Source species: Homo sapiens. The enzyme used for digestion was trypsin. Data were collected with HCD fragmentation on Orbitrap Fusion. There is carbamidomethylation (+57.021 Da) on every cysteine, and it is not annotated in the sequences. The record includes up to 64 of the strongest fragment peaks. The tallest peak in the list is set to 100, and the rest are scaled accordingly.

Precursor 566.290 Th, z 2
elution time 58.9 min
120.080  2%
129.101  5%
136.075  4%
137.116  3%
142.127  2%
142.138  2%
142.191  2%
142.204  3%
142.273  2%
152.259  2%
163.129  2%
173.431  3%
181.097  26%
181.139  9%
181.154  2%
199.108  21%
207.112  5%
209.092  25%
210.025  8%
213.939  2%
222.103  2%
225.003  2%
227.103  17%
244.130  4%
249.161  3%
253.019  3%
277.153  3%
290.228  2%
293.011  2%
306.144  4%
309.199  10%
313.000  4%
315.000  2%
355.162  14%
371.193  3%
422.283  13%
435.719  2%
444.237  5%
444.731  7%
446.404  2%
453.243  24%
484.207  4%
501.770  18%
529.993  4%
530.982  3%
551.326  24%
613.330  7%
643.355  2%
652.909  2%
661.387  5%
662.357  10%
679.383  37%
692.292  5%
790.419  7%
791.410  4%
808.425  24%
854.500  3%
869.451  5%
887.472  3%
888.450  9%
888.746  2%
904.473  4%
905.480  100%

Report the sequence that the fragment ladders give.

The precursor has m/z 566.290 and charge 2+, which gives a neutral mass of 1130.565 Da.

y ladder (C-terminus first), start = water + proton (19.018):
y1 181.139: +162.121 = R(+6.02)
y2 309.199: +128.060 = Q
y3 422.283: +113.084 = L/I
y4 551.326: +129.043 = E
y5 679.383: +128.057 = Q
y6 808.425: +129.042 = E
y7 905.480: +97.055 = P
End of the y ladder to MH+: 226.09 = perhaps E + P (order unknown)

These steps get as far as {226.09}PEQELQR[Label:13C(6)], leaving the gaps open. Each L may be isoleucine.

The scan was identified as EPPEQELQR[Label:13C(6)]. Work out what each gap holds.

226.09: EP, 226.095 by calculation
Its calculated mass is 1130.566 Da, and the precursor gives 1130.565.

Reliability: 0.99
Fragment assignments: 905.480 -> y7; 679.383 -> y5; 209.092 -> b2-18; 453.243 -> y7^2; 808.425 -> y6; 551.326 -> y4; 199.108 -> a2; 501.770 -> y8^2; 227.103 -> b2; 355.162 -> int PEQ; 422.283 -> y3; 662.357 -> y5-17; 309.199 -> y2; 888.450 -> y7-17; 181.139 -> y1; 444.731 -> y7-17^2; 790.419 -> y6-18; 444.237 -> y7-18^2; 692.292 -> b6-18; 306.144 -> b3-18; 484.207 -> int PEQE; 887.472 -> y7-18; 371.193 -> int QEL; 163.129 -> y1-18